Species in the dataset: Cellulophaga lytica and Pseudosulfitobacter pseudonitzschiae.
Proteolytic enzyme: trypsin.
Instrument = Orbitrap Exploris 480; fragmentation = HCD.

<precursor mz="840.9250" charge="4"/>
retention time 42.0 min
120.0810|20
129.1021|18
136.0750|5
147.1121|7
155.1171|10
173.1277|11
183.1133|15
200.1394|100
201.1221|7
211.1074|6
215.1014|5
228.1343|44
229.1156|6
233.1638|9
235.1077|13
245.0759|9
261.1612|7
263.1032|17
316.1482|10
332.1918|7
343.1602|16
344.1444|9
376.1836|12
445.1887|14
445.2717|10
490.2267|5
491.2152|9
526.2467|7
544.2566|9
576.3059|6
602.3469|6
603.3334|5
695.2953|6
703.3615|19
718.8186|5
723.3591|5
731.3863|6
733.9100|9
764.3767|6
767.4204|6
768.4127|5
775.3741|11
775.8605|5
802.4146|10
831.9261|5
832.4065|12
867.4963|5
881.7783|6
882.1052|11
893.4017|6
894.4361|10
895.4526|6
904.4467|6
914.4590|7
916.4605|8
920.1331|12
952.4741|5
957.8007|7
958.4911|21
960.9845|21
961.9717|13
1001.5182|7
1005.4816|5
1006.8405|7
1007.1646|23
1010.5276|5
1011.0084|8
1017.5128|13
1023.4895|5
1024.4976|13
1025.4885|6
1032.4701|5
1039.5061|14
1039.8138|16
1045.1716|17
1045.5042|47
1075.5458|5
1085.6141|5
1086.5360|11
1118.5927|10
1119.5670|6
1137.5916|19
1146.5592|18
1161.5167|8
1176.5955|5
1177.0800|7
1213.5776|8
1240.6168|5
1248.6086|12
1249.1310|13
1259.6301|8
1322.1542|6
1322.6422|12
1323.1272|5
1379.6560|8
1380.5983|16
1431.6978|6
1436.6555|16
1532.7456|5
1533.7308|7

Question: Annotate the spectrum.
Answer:
147.11: y1
332.19: y3
445.27: y4
703.36: y6
802.41: y7
916.46: y8
1017.51: y9
1146.56: y10
1259.63: y11
1431.70: y13
1532.75: y14
960.98: y17^2+
1010.53: y18^2+
1176.60: y21^2+
1322.15: y24^2+
881.78: y24^3+
1379.66: y25^2+
920.13: y25^3+
957.80: y26^3+
1006.84: y27^3+
1045.17: y28^3+
228.13: b2
343.16: b3
490.23: b4
129.10: y1-H2O
952.47: y17-NH3^2+
1001.52: y18-H2O^2+
211.11: b2-NH3
200.14: a2
376.18: internal LDF
491.22: internal DFID
120.08: imm. F
136.08: imm. Y
882.11: y24^3+ iso1
1045.50: y28^3+ iso1

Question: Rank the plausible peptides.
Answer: NLDFIDFGSGFKVPYKTGDIETNVEELGQK
Conf.: secure

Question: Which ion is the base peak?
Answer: The signal at m/z 200.1394 corresponds to a2, namely the first 2 residues (NL), charge 1+, minus CO.

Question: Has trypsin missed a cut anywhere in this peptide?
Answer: 2 found, after K12 and K16.

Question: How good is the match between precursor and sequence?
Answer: From the calculated m/z, 840.9213, an error of +4.4 ppm follows.

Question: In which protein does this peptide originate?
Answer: Diaminopimelate decarboxylase (lysA, F0RFY0, Cellulophaga lytica), residues 209 to 238.